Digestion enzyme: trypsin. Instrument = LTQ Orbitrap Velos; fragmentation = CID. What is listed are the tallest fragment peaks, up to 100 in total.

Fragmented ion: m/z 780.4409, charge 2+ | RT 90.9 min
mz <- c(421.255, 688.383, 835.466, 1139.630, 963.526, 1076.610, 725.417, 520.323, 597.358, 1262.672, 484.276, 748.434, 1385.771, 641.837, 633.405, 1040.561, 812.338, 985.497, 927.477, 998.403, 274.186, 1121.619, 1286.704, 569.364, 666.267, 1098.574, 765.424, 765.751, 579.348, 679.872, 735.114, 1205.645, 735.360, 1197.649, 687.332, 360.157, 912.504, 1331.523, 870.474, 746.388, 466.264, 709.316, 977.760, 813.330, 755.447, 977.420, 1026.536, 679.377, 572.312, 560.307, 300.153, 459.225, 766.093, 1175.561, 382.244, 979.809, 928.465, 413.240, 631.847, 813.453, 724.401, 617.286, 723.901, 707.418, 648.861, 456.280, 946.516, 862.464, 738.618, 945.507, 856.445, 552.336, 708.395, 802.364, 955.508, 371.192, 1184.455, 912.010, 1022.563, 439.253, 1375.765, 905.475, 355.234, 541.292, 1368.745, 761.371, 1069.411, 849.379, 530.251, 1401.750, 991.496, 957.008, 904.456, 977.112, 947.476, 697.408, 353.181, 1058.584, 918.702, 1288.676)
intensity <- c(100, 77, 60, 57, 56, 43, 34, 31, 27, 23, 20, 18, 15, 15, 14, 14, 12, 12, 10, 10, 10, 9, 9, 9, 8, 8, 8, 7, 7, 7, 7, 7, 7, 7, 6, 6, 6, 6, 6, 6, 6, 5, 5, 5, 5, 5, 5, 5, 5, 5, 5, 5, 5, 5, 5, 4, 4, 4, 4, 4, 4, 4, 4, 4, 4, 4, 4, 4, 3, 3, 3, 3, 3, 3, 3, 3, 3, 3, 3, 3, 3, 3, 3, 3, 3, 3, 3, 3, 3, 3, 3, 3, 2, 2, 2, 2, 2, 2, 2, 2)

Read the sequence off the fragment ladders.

For precursor m/z 780.4409 and charge 2+: neutral mass 1558.867 Da.

y series, read from the C-terminus, beginning at water plus a proton (19.018):
y2 274.186: +255.168 = a gap that could be R + V
y3 421.255: +147.069 = F
y4 520.323: +99.068 = V
y5 633.405: +113.082 = L/I
y6 748.434: +115.029 = D
y7 835.466: +87.032 = S
y8 963.526: +128.060 = Q
y9 1076.610: +113.084 = L/I
y10 1205.645: +129.035 = E
y11 1262.672: +57.027 = G
y12 1375.765: +113.093 = L/I
The gap from the last y ion to the whole peptide (MH+) is 184.11, which corresponds to a gap that could be A + L/I

The b series is read from the N-terminus and starts from a proton (1.007):
b ion 355.234: +354.227 = a stretch of undetermined residues
b ion 484.276: +129.042 = E
b ion 597.358: +113.082 = L/I
b ion 725.417: +128.059 = Q
b ion 927.477: +202.060 = a gap that could be A + M, or C + V, or D + S
b ion 1040.561: +113.084 = L/I
b ion 1139.630: +99.069 = V
b ion 1286.704: +147.074 = F
b ion 1385.771: +99.067 = V
(MH+ - H2O) less the final b ion: 156.09 = R

Together the steps give [184.11 Da]LGELQSDLVFVR, with each open stretch written as its mass. I and L are not distinguished.

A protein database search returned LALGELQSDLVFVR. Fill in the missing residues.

184.11 Da is LA, whose residues add up to 184.121.
Total: 1558.872 Da calculated, 1558.867 Da from the precursor.

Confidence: very strong
Interpreted peaks: 274.186 [y2], 300.153 [internal LGE], 353.181 [internal ELQ-H2O], 355.234 [b4], 371.192 [internal ELQ], 413.240 [internal LGEL], 421.255 [y3], 456.280 [a5], 466.264 [b5-H2O], 484.276 [b5], 520.323 [y4], 569.364 [a6], 579.348 [b6-H2O], 597.358 [b6], 633.405 [y5], 679.377 [y12-H2O++], 679.872 [y12-NH3++], 688.383 [y12++], 708.395 [b7-NH3], 723.901 [y13++], 724.401 [y13++ 13C], 725.417 [b7], 748.434 [y6], 835.466 [y7], 927.477 [b9], 945.507 [y8-H2O], 946.516 [y8-H2O 13C], 963.526 [y8], 1040.561 [b10], 1076.610 [y9], 1121.619 [b11-H2O], 1139.630 [b11], 1205.645 [y10], 1262.672 [y11], 1286.704 [b12], 1368.745 [b13-NH3], 1375.765 [y12], 1385.771 [b13]